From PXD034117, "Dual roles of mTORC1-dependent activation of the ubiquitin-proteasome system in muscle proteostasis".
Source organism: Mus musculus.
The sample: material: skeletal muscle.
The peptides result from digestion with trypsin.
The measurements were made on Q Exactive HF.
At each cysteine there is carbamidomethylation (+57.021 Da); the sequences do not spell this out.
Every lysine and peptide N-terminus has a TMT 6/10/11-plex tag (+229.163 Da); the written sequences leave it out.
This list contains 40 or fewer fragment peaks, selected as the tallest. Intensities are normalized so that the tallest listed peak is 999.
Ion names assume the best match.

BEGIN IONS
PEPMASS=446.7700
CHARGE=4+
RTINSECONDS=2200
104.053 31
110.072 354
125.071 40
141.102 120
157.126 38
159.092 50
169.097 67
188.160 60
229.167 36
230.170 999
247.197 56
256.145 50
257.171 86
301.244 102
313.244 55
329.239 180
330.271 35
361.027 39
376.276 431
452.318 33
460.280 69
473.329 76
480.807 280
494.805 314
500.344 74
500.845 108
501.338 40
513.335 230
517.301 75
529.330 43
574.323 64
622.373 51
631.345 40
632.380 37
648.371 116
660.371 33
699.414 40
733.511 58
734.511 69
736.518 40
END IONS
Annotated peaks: {"104.053": "immonium M", "110.072": "immonium H", "159.092": "immonium W", "230.170": "tag ion", "257.171": "y2^2", "301.244": "a1", "329.239": "b1", "376.276": "y1", "460.280": "b2", "494.805": "b6^2", "513.335": "y2", "517.301": "b3", "529.330": "internal GGGK", "574.323": "b4", "631.345": "b5", "699.414": "y3"}
Peptide matches:
#1 VMGGGKPWHK [90%]
Mods: only the fixed ones; Calculated monoisotopic mass: 1783.0536 Da; Explained intensity: 66%; Cleavages seen: 9 of 9; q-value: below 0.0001; Protein match: Cysteine and glycine-rich protein 3 (Csrp3, P50462); Location: 133-142; Organism: Mus musculus; Observed mass: 1783.051 Da; Order taken from the database: none